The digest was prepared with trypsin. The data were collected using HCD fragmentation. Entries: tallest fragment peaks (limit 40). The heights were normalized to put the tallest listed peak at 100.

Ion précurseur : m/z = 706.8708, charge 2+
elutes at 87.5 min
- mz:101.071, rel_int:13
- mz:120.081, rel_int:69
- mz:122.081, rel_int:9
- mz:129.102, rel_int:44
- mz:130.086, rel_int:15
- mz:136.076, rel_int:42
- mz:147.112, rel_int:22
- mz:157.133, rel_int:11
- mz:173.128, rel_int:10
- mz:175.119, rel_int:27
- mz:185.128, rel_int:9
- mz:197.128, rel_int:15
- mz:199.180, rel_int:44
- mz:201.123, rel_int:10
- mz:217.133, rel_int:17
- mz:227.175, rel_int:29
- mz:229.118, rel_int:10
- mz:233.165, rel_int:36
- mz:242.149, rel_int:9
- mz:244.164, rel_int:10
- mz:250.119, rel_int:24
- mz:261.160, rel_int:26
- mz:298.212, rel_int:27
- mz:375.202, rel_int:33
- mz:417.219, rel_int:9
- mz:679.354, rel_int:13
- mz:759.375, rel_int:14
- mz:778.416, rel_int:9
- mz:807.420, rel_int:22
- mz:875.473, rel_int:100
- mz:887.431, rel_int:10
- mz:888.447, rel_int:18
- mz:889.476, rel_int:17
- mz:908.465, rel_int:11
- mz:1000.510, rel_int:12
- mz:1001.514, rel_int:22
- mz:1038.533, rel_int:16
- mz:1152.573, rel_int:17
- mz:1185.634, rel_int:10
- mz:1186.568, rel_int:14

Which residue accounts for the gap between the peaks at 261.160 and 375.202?
The interval measures 114.042 and matches asparagine (N), residue mass 114.043.

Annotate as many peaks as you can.
y1 175.119
y4 417.219
y6 679.354
y7 778.416
y8 875.473
y9 1038.533
y10 1152.573
b2 261.160
b3 375.202
a2 233.165
internal PV 197.128
immonium F 120.081
immonium Y 136.076

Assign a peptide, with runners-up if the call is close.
{"FLNYPVYVGANR": 0.99}